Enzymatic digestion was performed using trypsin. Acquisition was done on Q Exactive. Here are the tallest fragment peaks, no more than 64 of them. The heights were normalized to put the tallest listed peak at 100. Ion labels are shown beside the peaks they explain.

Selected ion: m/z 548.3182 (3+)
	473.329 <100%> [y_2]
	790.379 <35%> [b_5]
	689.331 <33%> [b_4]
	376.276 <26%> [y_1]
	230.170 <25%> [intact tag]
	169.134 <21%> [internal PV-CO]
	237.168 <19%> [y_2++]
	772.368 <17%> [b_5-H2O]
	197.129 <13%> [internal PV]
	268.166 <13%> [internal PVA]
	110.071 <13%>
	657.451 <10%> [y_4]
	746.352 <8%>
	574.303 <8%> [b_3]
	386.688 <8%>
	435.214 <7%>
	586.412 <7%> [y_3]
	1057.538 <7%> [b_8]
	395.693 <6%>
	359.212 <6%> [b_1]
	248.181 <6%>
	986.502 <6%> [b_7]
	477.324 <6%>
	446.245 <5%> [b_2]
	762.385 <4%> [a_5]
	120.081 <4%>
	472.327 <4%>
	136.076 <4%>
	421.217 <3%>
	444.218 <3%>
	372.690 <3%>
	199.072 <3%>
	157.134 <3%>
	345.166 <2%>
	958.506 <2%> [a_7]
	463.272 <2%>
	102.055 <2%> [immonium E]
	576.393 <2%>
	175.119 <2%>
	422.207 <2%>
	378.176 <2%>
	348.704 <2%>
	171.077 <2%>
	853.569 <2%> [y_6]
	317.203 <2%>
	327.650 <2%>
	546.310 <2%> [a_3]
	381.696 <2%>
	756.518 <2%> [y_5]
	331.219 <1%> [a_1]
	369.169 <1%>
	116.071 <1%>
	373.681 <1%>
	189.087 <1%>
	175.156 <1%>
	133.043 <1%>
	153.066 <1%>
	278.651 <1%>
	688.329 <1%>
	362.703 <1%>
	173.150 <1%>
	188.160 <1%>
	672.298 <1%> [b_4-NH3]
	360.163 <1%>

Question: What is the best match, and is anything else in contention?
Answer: [+229.1629]-ESQDTPVALPK[+229.1629]
Confidence: 0.99
Not ruled out: none

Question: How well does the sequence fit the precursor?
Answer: The m/z calculates to 548.3187, so the error is -0.9 ppm.